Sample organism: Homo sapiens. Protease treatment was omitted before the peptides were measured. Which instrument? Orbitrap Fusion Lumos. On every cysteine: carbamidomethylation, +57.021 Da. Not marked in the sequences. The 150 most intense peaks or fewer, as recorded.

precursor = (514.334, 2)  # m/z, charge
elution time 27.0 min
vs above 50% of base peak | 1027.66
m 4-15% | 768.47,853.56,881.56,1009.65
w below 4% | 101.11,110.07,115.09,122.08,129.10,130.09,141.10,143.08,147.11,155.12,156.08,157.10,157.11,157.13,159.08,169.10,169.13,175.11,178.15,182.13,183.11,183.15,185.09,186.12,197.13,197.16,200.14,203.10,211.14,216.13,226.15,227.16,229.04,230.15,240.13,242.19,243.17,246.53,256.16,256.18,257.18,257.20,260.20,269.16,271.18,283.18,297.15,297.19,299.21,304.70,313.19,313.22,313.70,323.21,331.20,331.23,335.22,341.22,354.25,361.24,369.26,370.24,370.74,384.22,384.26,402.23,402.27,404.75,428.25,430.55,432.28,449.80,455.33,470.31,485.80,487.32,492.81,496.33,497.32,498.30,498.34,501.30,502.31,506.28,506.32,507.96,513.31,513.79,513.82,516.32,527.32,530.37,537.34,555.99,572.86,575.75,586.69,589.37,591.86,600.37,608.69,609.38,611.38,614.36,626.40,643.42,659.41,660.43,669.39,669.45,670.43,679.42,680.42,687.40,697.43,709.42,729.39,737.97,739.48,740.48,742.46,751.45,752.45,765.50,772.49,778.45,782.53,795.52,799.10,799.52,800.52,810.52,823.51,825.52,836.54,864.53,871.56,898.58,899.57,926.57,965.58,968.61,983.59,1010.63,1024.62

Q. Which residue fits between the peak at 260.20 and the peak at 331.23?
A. The residue matching the gap of 71.03 is alanine (A), residue mass 71.04.

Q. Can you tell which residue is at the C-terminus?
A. Residue: lysine (K).

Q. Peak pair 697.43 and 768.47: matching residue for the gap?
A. Subtraction gives 71.04, which matches the residue mass of alanine (A) (71.04).

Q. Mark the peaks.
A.
101.11 immonium K
129.10 y1-18
130.09 y1-17
147.11 y1
242.19 y2-18
243.17 y2-17
256.18 b2
257.18 b2 iso1
260.20 y2
304.70 b5-18(2+)
313.22 y3-18
313.70 b5(2+)
331.23 y3
369.26 b3
384.26 y4-18
402.27 y4
432.28 b8-18(2+)
470.31 a4
498.30 b4
530.37 y5
609.38 b5-17
626.40 b5
659.41 y6
679.42 b6-18
680.42 b6-18 iso1
697.43 b6
740.48 a7
751.45 b7-17
752.45 b7-17 iso1
768.47 b7
772.49 y7
853.56 a8
864.53 b8-17
871.56 y8
881.56 b8
1027.66 precursor

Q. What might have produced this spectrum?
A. RVLEKAALK - 0.99

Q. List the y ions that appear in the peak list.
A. y1, y2, y3, y4, y5, y6, y7 and y8.

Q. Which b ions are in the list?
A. b2, b3, b4, b5, b6, b7 and b8.

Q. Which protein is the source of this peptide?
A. Saccharopine dehydrogenase-like oxidoreductase (SCCPDH, Q8NBX0), residues 54 to 62.

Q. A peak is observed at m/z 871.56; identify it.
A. Assignment for m/z 871.56: y8, i.e. the last 8 residues (VLEKAALK), charge 1+.